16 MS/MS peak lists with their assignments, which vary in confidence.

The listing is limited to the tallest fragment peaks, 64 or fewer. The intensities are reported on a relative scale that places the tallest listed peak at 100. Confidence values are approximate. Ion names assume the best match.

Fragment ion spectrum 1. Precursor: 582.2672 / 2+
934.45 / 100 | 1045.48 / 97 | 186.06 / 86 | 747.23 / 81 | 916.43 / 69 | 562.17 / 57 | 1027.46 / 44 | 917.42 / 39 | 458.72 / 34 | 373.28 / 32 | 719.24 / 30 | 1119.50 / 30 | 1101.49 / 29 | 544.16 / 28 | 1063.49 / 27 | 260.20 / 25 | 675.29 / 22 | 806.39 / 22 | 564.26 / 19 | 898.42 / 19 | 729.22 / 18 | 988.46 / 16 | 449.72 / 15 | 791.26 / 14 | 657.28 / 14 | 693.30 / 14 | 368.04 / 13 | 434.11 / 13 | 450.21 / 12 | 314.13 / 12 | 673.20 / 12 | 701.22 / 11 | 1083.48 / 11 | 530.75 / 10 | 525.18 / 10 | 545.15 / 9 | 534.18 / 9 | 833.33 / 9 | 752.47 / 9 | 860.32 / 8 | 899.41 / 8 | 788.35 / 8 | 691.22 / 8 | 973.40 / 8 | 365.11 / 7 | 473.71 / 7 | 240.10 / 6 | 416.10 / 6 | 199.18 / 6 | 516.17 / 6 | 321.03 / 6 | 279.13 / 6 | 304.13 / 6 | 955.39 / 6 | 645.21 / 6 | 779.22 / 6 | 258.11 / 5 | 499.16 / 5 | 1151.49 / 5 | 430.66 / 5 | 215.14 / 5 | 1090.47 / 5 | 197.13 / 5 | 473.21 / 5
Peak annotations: none made
Sequences that fit: no peptide assigned
Observed mass: 1162.520 Da

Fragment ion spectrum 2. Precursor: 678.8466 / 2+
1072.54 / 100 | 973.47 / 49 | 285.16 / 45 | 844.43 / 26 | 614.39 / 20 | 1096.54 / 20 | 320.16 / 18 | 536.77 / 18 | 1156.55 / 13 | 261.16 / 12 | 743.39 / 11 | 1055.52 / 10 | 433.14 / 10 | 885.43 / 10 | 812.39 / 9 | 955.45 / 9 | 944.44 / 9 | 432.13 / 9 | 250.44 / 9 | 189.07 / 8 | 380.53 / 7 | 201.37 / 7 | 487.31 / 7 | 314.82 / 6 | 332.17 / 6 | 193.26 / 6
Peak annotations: y2 +NK 261.16; y6 743.39; y7 +T 844.43; y8 +E 973.47; y9 +V 1072.54; y9++ 536.77; b3 +NGI 285.16; b10 1096.54; y8-H2O 955.45; y9-NH3 1055.52
Sequences that fit:
1) NGIVETNRPDNK [probable, 90%]
Calculated monoisotopic mass: 1355.6793 Da
Observed mass: 1355.679 Da
Peptide ends: one end was not made by the enzyme
Stretches of unproven order: N1-I3, N7-D10, N11-K12

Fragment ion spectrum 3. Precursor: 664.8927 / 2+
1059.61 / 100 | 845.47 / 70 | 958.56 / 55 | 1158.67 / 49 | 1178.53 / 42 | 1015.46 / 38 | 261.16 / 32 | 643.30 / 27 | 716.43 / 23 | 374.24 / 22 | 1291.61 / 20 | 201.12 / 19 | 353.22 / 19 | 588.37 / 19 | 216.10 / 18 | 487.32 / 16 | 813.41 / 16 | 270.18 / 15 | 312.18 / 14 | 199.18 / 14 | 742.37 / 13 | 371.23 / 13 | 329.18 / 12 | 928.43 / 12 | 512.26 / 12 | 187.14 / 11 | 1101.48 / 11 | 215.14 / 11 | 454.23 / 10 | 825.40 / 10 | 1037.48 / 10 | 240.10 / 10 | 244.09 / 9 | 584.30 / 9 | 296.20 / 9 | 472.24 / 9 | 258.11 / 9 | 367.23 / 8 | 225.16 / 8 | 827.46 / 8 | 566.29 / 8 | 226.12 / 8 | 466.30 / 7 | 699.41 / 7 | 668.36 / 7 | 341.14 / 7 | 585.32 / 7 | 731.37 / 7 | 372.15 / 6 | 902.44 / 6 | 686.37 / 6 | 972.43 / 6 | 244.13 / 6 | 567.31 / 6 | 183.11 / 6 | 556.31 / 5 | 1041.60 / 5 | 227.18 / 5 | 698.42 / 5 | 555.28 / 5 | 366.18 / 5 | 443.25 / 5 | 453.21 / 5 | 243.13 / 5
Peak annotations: y2 +NK 261.16; y3 +I 374.24; y4 +L 487.32; y5 +T 588.37; y6 +Q 716.43; y7 +E 845.47; y8 +L 958.56; y9 +T 1059.61; y10 +V 1158.67; b3 +AVV 270.18; b4 +T 371.23; y2-NH3 244.13; y6-H2O 698.42; y6-NH3 699.41; y7-H2O 827.46; y9-H2O 1041.60; b4-H2O 353.22; b5-H2O 466.30; internal VT-H2O 183.11; internal TL-CO 187.14; internal LI-CO 199.18; internal VT 201.12; internal TL 215.14; internal LI 227.18; internal EQ-H2O 240.10; internal LE 243.13; internal EQ 258.11; internal VTLE 443.25; internal TLEQ 472.24
Sequences that fit:
1) AVVTLEQTLINK [confident, 99%]
Calculated monoisotopic mass: 1327.7711 Da
Observed mass: 1327.771 Da
Peptide ends: one end was not made by the enzyme
Stretches of unproven order: A1-V2, N11-K12

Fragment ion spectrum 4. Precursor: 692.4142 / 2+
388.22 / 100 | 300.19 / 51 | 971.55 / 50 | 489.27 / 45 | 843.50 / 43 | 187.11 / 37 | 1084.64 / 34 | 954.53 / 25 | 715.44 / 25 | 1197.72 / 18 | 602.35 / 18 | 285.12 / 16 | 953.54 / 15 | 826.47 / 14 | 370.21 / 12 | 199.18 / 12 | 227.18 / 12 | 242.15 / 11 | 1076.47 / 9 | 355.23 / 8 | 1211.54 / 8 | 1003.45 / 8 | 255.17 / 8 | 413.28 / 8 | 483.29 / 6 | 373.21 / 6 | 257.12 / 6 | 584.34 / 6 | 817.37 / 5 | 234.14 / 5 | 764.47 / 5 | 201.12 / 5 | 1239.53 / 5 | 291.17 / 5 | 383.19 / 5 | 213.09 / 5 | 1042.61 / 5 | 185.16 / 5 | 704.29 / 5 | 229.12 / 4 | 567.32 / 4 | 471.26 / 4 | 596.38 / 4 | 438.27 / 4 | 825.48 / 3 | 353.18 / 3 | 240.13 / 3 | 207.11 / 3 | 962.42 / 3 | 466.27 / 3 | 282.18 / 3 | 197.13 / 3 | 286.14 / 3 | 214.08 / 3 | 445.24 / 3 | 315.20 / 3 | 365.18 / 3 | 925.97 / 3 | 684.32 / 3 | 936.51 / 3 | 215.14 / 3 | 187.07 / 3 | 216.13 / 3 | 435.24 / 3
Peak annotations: y2 +SK 234.14; y3 +G 291.17; y4 +P 388.22; y5 +T 489.27; y6 +L 602.35; y7 +L 715.44; y8 +Q 843.50; y9 +Q 971.55; y10 +L 1084.64; y11 +L 1197.72; b2 +SV 187.11; b3 +L 300.19; b4 +L 413.28; y2-H2O 216.13; y4-H2O 370.21; y5-H2O 471.26; y6-H2O 584.34; y8-H2O 825.48; y8-NH3 826.47; y9-H2O 953.54; y9-NH3 954.53; b3-H2O 282.18; b7-H2O 764.47; internal LT-H2O 197.13; internal LL-CO 199.18; internal LT 215.14; internal LL 227.18; internal LQ 242.15; internal QQ 257.12; internal LLQ 355.23; internal LLQQ 483.29
Sequences that fit:
1) SVLLQQLLTPGSK [confident, 99%]
Calculated monoisotopic mass: 1382.8133 Da
Observed mass: 1382.814 Da
Peptide ends: one end was not made by the enzyme
Stretches of unproven order: S1-V2, S12-K13

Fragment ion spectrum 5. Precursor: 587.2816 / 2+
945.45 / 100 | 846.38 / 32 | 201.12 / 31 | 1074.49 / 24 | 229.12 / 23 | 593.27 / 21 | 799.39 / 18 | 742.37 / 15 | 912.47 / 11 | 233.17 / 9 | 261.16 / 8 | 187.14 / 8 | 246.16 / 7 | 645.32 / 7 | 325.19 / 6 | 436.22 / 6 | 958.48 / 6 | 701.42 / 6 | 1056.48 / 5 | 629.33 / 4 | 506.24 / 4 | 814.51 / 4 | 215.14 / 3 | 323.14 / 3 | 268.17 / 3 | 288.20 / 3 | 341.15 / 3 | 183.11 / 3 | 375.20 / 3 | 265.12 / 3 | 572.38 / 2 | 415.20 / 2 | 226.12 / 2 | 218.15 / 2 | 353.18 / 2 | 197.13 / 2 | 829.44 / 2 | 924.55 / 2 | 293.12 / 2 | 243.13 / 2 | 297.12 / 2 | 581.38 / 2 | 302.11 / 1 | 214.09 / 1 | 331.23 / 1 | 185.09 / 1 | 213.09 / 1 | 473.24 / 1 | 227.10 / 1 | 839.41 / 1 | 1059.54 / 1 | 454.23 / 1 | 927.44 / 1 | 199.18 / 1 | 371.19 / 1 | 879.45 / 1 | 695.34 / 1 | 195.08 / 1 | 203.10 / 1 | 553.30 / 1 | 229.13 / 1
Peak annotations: y2 +AR 246.16; y3 +E 375.20; y4 +M 506.24; y5 +S 593.27; y8 +N(-nh3)GV 846.38; y9 +V 945.45; y10 +E 1074.49; b2 +VE 229.12; y2-NH3 229.13; y9-H2O 927.44; y10-H2O 1056.48; a2 201.12; internal N(-nh3)GVS 341.15; internal VN(-nh3)GV 353.18
Sequences that fit:
1) VEVN(-nh3)GVSMEAR [likely, 70%]
Observed mass: 1172.549 Da

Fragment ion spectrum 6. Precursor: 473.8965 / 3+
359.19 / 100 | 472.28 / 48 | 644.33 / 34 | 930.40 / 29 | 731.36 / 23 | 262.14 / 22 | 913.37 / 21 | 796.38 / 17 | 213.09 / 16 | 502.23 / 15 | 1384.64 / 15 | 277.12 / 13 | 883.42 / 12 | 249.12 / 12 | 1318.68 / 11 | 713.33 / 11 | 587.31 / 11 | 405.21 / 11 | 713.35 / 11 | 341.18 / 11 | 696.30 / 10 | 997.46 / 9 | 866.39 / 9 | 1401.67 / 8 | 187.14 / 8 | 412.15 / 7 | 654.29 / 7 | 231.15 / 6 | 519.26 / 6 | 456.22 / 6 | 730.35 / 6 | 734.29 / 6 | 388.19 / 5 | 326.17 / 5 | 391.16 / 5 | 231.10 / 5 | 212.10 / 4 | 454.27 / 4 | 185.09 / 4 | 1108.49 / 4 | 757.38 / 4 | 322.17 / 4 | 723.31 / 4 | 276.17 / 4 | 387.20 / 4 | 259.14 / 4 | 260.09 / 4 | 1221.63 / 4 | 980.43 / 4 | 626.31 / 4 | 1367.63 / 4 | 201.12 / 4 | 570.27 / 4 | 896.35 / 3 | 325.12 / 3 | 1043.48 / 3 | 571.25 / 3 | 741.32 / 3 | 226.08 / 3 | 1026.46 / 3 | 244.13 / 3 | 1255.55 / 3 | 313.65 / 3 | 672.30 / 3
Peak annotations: y2 +DK 262.14; y3 +P 359.19; y4 +L 472.28; y5 +D 587.31; y6 +G 644.33; y7 +S 731.36; b2 +KF 276.17; b3 +E 405.21; b4 +N 519.26; y2-H2O 244.13; y3-H2O 341.18; y4-H2O 454.27; y6-H2O 626.31; y7-H2O 713.35; y9-H2O 883.42; y10-H2O 997.46; b2-NH3 259.14; b3-H2O 387.20; b3-NH3 388.19; b4-NH3 502.23; b5-H2O 570.27; b5-NH3 571.25; b6-NH3 672.30; b9-H2O 930.40; b10-H2O 1043.48; b12-H2O 1255.55; internal PD-CO 185.09; internal PD 213.09; internal FE-CO 249.12; internal SGD 260.09; internal FE 277.12; internal FEN 391.16
Sequences that fit:
1) KFENS(-h2o)TSGDLPDK [likely, 80%]
2) KFENST(-h2o)SGDLPDK [unlikely, 10%]
Observed mass: 1418.668 Da

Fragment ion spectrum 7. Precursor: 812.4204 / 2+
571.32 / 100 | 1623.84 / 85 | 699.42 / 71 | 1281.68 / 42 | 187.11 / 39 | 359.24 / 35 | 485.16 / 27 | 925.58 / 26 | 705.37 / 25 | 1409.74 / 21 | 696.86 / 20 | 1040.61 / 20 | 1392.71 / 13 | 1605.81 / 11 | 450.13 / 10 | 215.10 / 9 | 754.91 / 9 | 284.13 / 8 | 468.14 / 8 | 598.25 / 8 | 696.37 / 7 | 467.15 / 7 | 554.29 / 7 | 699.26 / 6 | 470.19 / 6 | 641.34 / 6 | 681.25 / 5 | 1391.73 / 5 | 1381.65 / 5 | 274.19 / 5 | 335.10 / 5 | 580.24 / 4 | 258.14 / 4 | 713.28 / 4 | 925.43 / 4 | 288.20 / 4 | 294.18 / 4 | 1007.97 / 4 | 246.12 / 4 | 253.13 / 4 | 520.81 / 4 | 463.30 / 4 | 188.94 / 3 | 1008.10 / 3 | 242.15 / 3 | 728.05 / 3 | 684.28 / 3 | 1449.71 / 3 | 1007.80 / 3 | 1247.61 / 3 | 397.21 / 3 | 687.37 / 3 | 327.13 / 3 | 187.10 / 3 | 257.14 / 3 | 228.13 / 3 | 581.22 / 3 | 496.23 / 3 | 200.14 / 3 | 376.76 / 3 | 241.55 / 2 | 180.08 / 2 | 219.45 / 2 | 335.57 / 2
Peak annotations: y2 +IR 288.20; y3 +A 359.24; y5 +PD 571.32; y6 +K 699.42; y8 +LI 925.58; y8++ 463.30; y9 +D 1040.61; y9++ 520.81; y12 +N(-nh3)GS 1281.68; y12++ 641.34; y13 +Q 1409.74; y13++ 705.37; y14++ +V 754.91; b2 +DV 215.10; b7 699.26; b9 +LI 925.43; y5-NH3 554.29; y13-H2O 1391.73; y13-NH3 1392.71; y13-H2O++ 696.37; y13-NH3++ 696.86; b7-H2O 681.25; a2 187.11; precursor 1623.84; internal VQ-CO 200.14; internal VQ 228.13; internal PDA 284.13; internal PDAI 397.21
Sequences that fit:
1) DVQN(-nh3)GSDLIKPDAIR [likely, 70%]
Observed mass: 1622.826 Da

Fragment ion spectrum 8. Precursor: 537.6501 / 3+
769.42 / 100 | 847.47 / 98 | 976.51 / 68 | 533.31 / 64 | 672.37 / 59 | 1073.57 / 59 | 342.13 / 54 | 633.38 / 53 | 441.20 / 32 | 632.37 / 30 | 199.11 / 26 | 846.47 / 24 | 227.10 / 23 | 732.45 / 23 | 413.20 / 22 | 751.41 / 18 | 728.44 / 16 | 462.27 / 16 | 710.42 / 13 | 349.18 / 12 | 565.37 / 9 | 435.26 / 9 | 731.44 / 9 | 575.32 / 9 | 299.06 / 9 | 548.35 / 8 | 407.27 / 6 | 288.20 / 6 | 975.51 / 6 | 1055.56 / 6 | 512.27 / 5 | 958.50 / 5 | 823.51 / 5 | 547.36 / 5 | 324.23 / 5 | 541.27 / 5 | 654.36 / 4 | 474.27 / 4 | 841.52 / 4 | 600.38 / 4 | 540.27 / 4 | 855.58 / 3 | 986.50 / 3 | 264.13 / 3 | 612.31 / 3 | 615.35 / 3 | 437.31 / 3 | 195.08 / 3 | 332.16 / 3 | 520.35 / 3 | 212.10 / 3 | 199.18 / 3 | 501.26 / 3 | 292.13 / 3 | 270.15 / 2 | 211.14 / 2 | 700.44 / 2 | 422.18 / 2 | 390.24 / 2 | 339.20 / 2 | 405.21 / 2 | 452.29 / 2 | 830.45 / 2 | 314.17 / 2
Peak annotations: y2 +LR 288.20; y4 +GE 474.27; y5 +T 575.32; y6 +P 672.37; y7 +P 769.42; b3 +QPI 339.20; b4 +I 452.29; b5 +I 565.37; b6 +Y 728.44; b7 +I 841.52; y6-H2O 654.36; y7-H2O 751.41; b4-NH3 435.26; b5-H2O 547.36; b5-NH3 548.35; b6-H2O 710.42; b7-H2O 823.51; a6 700.44; internal PII 324.23; internal IIY 390.24; internal PIII 437.31; internal PIIIY 600.38
Sequences that fit:
1) QPIIIYIPPTGELR picked at isotope +1 [confident, 99%]
Calculated monoisotopic mass: 1608.9239 Da
Observed mass: 1609.928 Da (M+1 peak)
Stretches of unproven order: Q1-I3, G11-E12, L13-R14

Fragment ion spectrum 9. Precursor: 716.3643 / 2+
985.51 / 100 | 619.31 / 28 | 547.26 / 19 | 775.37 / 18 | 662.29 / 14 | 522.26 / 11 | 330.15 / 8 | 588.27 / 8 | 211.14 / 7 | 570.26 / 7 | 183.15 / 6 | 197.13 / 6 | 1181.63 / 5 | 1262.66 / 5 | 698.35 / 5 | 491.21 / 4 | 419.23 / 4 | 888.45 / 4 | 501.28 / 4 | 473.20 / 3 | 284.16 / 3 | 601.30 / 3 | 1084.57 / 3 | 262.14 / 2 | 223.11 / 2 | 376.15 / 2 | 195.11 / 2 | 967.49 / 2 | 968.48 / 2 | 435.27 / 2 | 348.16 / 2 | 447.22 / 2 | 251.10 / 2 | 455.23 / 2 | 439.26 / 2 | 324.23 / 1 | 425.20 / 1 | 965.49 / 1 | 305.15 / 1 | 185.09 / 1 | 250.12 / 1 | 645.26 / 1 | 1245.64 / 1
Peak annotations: y6 547.26; y7 +N(deam) 662.29; y8 +I 775.37; y9 +I 888.45; y10 +P 985.51; y11 +V 1084.57; y12 +P 1181.63; b2 +YS 251.10; b3 +P 348.16; b4 +V 447.22; y7-NH3 645.26; y10-H2O 967.49; y10-NH3 968.48; b3-H2O 330.15; a2 223.11; a4 419.23; internal PI-CO 183.15; internal SP 185.09; internal PV 197.13; internal PI 211.14; internal SPV 284.16; internal PII 324.23; internal PIIN(deam) 439.26
Sequences that fit:
1) YSPVPIIN(deam)GGNGSR [probable, 95%]
Calculated monoisotopic mass: 1430.7154 Da
Observed mass: 1430.714 Da
Stretches of unproven order: Y1-S2, G9-R14

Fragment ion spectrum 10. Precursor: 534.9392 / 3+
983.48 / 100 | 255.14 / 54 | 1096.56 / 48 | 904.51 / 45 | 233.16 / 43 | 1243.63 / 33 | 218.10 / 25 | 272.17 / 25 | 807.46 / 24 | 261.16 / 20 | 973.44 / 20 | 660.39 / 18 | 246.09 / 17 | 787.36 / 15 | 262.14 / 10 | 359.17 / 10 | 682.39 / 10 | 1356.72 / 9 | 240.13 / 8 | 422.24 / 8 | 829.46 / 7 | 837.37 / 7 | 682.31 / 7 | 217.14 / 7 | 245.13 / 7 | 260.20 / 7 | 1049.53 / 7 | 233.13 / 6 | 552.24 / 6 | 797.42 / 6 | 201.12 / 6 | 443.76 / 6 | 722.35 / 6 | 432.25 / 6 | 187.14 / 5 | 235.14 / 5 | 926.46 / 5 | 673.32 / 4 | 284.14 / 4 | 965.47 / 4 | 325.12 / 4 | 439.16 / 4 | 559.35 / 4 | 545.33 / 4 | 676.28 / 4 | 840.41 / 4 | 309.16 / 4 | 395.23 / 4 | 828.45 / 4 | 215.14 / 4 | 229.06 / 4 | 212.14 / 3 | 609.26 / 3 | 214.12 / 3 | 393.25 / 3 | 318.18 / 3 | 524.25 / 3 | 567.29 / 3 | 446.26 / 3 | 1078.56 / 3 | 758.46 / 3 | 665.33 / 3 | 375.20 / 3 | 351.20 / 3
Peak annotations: y2 +DK 262.14; y4 +GI 432.25; y5 +I 545.33; y6 +H 682.39; y7 +D 797.42; y8 +E 926.46; y9 +G 983.48; y10 +I 1096.56; y11 +F 1243.63; y12 +I 1356.72; b2 +NM 246.09; b3 +I 359.17; y9-H2O 965.47; y10-H2O 1078.56; b2-NH3 229.06; a2 218.10; internal FIG 318.18; internal GEDH 439.16
Sequences that fit:
1) NMIFIGEDHIGIDK picked at isotope +1 [confident, 99%]
Calculated monoisotopic mass: 1600.7919 Da
Observed mass: 1601.796 Da (M+1 peak)
Stretches of unproven order: N1-M2, G11-I12, D13-K14

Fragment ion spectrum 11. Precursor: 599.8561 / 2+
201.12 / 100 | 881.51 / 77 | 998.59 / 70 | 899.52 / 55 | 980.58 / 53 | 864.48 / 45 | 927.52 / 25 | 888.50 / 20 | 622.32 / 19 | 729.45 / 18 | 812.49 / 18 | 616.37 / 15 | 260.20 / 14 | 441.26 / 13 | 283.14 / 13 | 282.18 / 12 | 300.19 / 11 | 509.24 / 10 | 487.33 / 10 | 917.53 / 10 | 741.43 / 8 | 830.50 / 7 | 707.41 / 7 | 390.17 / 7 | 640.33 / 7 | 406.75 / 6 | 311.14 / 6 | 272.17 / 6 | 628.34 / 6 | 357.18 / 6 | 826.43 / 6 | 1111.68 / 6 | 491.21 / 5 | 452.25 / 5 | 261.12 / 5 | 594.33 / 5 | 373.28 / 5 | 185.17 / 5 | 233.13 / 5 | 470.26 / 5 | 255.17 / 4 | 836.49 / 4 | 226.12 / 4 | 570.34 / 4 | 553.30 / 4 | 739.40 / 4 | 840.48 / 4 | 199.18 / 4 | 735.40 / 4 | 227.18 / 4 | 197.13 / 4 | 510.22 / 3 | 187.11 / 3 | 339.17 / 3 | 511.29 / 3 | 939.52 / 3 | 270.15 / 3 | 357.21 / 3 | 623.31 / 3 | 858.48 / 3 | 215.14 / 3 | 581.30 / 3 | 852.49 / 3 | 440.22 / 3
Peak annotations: y2 +LK 260.20; y3 +I 373.28; y4 +N 487.33; y5 +E 616.37; y6 +L 729.45; y7 +T(-h2o) 812.49; y7++ 406.75; y8 +S 899.52; y9 +V 998.59; y10 +L 1111.68; b2 +SL 201.12; b3 +V 300.19; b5 +ST(-h2o) 470.26; b8 +LEN 826.43; b9 +I 939.52; y8-H2O 881.51; y8-H2O++ 441.26; y9-H2O 980.58; b3-H2O 282.18; b5-H2O 452.25; internal VS 187.11; internal T(-h2o)L 197.13; internal IL-CO 199.18; internal IL 227.18; internal VST(-h2o) 270.15; internal LEN-H2O 339.17; internal LEN 357.18; internal T(-h2o)LEN 440.22
Sequences that fit:
1) SLVST(-h2o)LENILK [likely, 80%]
2) SLVS(-h2o)TLENILK [unlikely, 10%]
Observed mass: 1197.698 Da

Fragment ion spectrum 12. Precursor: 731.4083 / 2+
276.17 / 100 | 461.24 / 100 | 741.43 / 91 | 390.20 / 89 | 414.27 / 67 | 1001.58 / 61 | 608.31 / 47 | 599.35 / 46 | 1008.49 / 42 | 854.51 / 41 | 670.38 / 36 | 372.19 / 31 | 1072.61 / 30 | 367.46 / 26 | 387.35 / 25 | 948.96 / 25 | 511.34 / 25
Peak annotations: y4 414.27; y6 +NA 599.35; y7 +A 670.38; y8 +A 741.43; y9 +I 854.51; y10 +F 1001.58; y11 +A 1072.61; b3 +(fo)-ITF 390.20; b4 +A 461.24; b5 +F 608.31; b3-H2O 372.19
Sequences that fit:
1) (fo)-ITFAFIAANAPAVK [probable, 90%]
Calculated monoisotopic mass: 1460.8028 Da
Observed mass: 1460.802 Da
Stretches of unproven order: I1-F3, N9-A10, P11-K14

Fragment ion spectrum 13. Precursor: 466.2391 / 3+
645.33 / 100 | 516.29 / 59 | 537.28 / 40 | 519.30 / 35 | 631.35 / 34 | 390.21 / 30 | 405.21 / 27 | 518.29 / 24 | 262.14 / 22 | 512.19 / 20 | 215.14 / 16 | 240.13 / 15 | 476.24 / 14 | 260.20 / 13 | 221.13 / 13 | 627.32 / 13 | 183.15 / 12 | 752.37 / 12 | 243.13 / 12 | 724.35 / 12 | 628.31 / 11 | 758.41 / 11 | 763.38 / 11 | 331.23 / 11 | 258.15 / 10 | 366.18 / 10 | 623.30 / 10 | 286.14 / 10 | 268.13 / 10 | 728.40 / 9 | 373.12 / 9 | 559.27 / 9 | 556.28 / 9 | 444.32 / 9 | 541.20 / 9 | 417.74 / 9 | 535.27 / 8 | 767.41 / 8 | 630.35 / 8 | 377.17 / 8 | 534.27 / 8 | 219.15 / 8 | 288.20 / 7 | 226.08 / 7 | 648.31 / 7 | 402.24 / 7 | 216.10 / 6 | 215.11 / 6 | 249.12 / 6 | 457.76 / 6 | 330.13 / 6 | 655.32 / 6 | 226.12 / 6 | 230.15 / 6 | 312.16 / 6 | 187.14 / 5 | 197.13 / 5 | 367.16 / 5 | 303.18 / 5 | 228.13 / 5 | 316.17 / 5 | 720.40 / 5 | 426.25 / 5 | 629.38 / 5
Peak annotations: y2 +DK 262.14; y3 +D 377.17; y4 +V 476.24; y5 +F 623.30; y5++ 312.16; y6 +T 724.35; b2 +TK 230.15; b5 +EEA 559.27
Sequences that fit:
1) TKEEAITFVDDK picked at isotope +1 [probable, 90%]
Calculated monoisotopic mass: 1394.6929 Da
Observed mass: 1395.695 Da (M+1 peak)
Stretches of unproven order: T1-K2, E3-A5, D11-K12

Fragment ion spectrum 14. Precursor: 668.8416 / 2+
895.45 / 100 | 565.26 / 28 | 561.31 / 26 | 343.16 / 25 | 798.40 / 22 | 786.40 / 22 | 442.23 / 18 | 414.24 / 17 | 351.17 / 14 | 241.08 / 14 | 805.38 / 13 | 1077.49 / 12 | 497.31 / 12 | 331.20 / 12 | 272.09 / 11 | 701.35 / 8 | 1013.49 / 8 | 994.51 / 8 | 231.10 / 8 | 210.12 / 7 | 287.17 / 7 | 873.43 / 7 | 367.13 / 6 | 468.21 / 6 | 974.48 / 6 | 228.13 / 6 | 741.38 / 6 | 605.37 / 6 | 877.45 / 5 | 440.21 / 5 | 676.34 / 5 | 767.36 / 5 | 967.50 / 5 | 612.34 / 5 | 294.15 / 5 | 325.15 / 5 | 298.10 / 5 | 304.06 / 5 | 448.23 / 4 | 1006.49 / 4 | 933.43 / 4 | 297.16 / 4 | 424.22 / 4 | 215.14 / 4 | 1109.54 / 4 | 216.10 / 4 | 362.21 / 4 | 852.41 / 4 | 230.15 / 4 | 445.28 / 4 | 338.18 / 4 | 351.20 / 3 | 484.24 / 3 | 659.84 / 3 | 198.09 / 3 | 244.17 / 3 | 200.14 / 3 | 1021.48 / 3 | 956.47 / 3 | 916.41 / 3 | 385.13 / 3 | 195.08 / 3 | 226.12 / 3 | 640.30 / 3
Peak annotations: y3 +PSK 331.20; y7 701.35; y8 +P 798.40; y9 +P 895.45; y9++ 448.23; y10 +V 994.51; y11 +D 1109.54; b2 +(fo)-KA 228.13; b3 +D 343.16; b4 +V 442.23; b10 1006.49; y9-H2O 877.45; b2-H2O 210.12; b3-H2O 325.15; b4-H2O 424.22; a2 200.14; a4 414.24; precursor-H2O++ 659.84; internal PPSAD 468.21; internal PPPSAD 565.26
Sequences that fit:
1) (fo)-KADVPPPSADPSK [possible, 55%]
2) K(fo)ADVPPPSADPSK [unlikely, 30%]
Observed mass: 1335.669 Da

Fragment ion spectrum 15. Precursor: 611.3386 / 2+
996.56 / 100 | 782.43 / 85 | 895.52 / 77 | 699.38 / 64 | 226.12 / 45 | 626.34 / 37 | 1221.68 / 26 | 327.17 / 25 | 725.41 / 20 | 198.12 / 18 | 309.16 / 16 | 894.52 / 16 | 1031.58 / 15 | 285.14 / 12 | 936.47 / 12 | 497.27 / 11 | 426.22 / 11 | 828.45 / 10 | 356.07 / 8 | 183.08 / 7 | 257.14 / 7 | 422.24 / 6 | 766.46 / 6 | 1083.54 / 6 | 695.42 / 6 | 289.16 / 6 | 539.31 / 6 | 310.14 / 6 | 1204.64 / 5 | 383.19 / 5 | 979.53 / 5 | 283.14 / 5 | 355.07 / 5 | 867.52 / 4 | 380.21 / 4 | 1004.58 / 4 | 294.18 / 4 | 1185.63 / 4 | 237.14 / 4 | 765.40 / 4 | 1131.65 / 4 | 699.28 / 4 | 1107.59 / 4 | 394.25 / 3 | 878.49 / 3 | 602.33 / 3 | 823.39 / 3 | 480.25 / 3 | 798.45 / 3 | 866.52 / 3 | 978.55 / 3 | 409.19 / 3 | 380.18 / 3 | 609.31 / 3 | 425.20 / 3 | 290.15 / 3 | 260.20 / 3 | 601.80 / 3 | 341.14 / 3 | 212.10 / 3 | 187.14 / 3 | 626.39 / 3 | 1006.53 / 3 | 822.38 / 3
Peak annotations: y2 +NR 289.16; y3 +H 426.22; y4 +I 539.31; y5 +S 626.34; y6 +V 725.41; y7 +G 782.43; y8 +L 895.52; y9 +T 996.56; b2 +(+26)-AQ 226.12; b3 +T 327.17; b5 +LG 497.27; y3-NH3 409.19; y5-NH3 609.31; y7-NH3 765.40; y8-NH3 878.49; y9-H2O 978.55; y9-NH3 979.53; y10-NH3 1107.59; b3-H2O 309.16; b3-NH3 310.14; b4-H2O 422.24; b5-NH3 480.25; a2 198.12; precursor-H2O++ 602.33; precursor 1221.68
Sequences that fit:
1) (+26)-AQTLGVSIHNR [likely, 80%]
Observed mass: 1220.663 Da

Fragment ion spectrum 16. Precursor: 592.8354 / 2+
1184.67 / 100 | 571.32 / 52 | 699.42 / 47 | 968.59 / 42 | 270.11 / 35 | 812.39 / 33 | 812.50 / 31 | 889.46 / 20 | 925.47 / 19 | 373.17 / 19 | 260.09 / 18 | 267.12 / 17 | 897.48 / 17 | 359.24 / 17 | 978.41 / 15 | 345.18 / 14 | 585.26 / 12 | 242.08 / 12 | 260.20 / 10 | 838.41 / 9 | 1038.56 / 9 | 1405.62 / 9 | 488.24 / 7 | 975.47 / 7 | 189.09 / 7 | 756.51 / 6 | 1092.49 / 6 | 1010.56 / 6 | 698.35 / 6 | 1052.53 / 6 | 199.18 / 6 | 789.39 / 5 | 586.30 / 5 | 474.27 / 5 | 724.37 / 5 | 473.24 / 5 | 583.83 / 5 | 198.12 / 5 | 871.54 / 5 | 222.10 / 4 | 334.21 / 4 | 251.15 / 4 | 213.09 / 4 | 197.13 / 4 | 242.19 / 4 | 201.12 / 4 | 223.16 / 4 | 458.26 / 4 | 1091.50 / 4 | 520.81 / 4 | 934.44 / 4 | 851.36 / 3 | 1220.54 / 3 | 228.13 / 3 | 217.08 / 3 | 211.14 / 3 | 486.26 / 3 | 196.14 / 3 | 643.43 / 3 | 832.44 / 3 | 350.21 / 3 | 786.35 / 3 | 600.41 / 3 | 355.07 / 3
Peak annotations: y3 +AIR 359.24; y4 +D 474.27; y5 +P 571.32; y6 +K 699.42; y6++ 350.21; y7 +I 812.50; y9++ +DL 520.81; b3 +GSD 260.09; b4 +L 373.17; b5 +I 486.26; b10 1010.56; b3-H2O 242.08; a4 345.18; a5 458.26; precursor-H2O++ 583.83; precursor 1184.67
Sequences that fit:
1) GSDLIKPDAIR [confident, 99%]
Calculated monoisotopic mass: 1183.6561 Da
Observed mass: 1183.656 Da
Peptide ends: one end was not made by the enzyme
Stretches of unproven order: G1-S2, A9-I10

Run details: Sample from Saccharomyces cerevisiae. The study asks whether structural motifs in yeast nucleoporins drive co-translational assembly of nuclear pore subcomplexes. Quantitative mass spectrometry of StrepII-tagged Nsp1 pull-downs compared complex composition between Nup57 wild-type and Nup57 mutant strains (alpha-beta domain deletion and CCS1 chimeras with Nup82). Proteolytic enzyme: trypsin. Instrument for these spectra: Orbitrap Fusion Lumos. Note that fragments of known charge are reported as if singly charged.